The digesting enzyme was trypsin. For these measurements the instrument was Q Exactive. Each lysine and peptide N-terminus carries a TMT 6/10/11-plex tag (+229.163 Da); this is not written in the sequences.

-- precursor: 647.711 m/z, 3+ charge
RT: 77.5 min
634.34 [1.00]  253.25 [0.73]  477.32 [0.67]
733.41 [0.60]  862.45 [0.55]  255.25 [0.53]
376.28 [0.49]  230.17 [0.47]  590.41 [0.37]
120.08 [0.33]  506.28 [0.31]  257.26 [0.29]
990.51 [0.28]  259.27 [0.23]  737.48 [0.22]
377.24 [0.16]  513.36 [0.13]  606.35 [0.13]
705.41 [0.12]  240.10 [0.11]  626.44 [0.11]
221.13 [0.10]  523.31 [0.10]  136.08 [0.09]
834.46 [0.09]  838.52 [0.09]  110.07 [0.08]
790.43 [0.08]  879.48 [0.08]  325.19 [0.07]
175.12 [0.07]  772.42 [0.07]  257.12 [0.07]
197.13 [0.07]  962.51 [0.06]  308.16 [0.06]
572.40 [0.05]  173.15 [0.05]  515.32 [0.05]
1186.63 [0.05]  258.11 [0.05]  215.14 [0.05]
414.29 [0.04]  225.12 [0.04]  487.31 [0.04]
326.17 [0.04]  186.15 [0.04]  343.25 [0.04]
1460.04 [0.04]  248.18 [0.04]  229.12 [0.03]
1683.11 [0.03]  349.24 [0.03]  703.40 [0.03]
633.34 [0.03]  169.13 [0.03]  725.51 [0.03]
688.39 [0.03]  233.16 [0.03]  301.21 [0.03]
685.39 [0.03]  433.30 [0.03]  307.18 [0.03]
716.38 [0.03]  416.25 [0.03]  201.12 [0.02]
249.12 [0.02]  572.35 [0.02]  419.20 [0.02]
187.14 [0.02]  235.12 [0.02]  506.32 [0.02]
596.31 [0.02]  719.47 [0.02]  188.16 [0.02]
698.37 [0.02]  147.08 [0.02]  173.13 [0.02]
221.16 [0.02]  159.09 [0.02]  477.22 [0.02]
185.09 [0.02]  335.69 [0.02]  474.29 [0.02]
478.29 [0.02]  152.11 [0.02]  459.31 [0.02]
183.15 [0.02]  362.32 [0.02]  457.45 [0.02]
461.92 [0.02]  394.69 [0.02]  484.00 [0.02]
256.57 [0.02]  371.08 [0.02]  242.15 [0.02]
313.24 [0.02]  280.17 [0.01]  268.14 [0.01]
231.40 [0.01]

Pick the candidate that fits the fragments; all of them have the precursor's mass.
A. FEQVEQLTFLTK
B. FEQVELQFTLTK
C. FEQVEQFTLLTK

Choice A (FEQVEQLTFLTK).

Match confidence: 99%
Fragment annotation: 120.08 immonium F, 187.14 internal LT-CO, 197.13 internal LT-H2O, 201.12 internal VE-CO, 215.14 internal LT, 221.13 internal TF-CO, 229.12 internal VE, 230.17 intact tag, 240.10 internal EQ-H2O, 242.15 internal QL, 249.12 internal TF, 258.11 internal EQ, 349.24 a1, 376.28 y1, 377.24 b1, 459.31 y2-H2O, 477.32 y2, 506.28 b2, 572.40 y3-H2O, 590.41 y3, 606.35 a3, 634.34 b3, 705.41 a4, 716.38 b4-NH3, 719.47 y4-H2O, 733.41 b4, 737.48 y4, 834.46 a5, 838.52 y5, 862.45 b5, 962.51 a6, 990.51 b6, 1186.63 b8-H2O